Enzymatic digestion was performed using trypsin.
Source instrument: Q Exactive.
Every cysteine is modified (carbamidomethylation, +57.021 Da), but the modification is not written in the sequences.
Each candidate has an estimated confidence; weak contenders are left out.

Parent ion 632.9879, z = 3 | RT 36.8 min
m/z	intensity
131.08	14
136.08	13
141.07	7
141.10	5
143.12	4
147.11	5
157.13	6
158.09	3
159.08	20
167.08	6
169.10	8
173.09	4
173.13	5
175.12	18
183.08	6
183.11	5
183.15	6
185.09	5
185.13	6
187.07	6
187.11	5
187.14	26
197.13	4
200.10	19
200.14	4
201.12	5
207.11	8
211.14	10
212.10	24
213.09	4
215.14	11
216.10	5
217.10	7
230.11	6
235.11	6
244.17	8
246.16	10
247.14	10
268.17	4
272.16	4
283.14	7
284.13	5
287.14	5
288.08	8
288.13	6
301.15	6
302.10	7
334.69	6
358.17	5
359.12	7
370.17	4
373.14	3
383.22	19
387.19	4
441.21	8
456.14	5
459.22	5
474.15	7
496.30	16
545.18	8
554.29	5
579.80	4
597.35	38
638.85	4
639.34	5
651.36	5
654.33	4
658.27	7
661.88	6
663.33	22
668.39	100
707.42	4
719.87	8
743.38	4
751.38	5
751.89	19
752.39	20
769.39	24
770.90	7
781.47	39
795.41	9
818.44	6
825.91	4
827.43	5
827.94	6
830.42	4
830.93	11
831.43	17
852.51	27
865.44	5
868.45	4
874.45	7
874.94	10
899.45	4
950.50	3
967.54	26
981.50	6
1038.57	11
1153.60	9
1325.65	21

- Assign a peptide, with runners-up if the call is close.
  ASAQTIGDDADAIATLHAR
Estimated probability: 99%
Runners-up: none close

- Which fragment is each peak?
  131.08: a2+, 141.07: b2-H2O+, 157.13: AI-CO internal, 158.09: y1-NH3+, 159.08: b2+, 173.09: AT internal, 175.12: y1+, 185.13: AI internal, 187.07: DA internal, 187.14: TI-CO internal, 197.13: TI-H2O internal, 200.10: AQ internal, 212.10: b3-H2O+, 215.14: TI internal, 230.11: b3+, 246.16: y2+, 283.14: AQT-H2O internal, 287.14: SAQ internal, 288.08: GDD internal, 301.15: AQT internal, 302.10: DDA internal, 334.69: y6++, 358.17: b4+, 359.12: GDDA internal, 373.14: DADA internal, 383.22: y3+, 387.19: TIGD internal, 441.21: b5-H2O+, 459.22: b5+, 496.30: y4+, 554.29: b6-H2O+, 597.35: y5+, 651.36: y6-NH3+, 654.33: y13-H2O++, 663.33: y13++, 668.39: y6+, 719.87: y14++, 781.47: y7+, 825.91: y16-NH3++, 852.51: y8+, 967.54: y9+, 1038.57: y10+, 1153.60: y11+, 1325.65: y13+

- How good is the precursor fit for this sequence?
  Calculated m/z 632.9852 implies an error of +4.3 ppm.

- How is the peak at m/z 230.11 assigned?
  Identity of m/z 230.11: b3+ - the first 3 residues (ASA), charge 1+.